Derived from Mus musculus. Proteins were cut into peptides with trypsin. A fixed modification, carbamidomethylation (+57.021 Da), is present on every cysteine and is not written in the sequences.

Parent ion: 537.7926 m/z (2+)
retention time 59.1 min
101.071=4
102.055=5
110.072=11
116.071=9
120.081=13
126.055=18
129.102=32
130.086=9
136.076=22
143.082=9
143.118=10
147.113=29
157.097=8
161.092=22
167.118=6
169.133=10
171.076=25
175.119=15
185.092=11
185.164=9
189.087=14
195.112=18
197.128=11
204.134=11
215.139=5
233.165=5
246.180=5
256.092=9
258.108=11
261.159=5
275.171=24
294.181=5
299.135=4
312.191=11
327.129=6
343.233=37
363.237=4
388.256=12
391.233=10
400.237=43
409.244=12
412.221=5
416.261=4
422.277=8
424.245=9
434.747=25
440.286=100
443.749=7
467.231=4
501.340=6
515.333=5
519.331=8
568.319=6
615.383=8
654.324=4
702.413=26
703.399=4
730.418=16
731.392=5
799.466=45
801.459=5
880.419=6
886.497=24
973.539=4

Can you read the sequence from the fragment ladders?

Converting the precursor at m/z 537.7926 (2+) to neutral mass gives 1073.571 Da.

We read the y series from the C-terminus, starting from water plus a proton (19.018):
y1 147.113: +128.095 = K
y(n) 275.171: +128.058 = tentatively Q, or A + G, order unknown
y(n) 388.256: +113.085 = L/I
y(n) 501.340: +113.084 = L/I
y(n) 615.383: +114.043 = N
y(n) 702.413: +87.030 = S
y(n) 799.466: +97.053 = P
y(n) 886.497: +87.031 = S
y(n) 973.539: +87.042 = S
Going from the last y ion to the whole peptide (MH+): 101.04 = T

Partial sequence: TSSPSNLL[128.058 Da]K. L stands for leucine or isoleucine, which have the same mass.

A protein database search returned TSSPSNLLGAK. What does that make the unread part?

- GA: calculated 128.059, observed 128.058
Peptide mass: 1073.572 Da (calculated).

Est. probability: 0.99
Identified fragments: y8 at 799.47 | y8^2 at 400.24 | y1-18 at 129.10 | y1 at 147.11 | y7 at 702.41 | y9-18^2 at 434.75 | b2-18 at 171.08 | y3 at 275.17 | y9 at 886.50 | a2 at 161.09 | b2 at 189.09 | y4 at 388.26 | b3-18 at 258.11 | y8-18^2 at 391.23 | y1-17 at 130.09 | y6 at 615.38 | y9^2 at 443.75 | y5 at 501.34 | internal PSNL at 412.22 | internal PSN at 299.14 | y10 at 973.54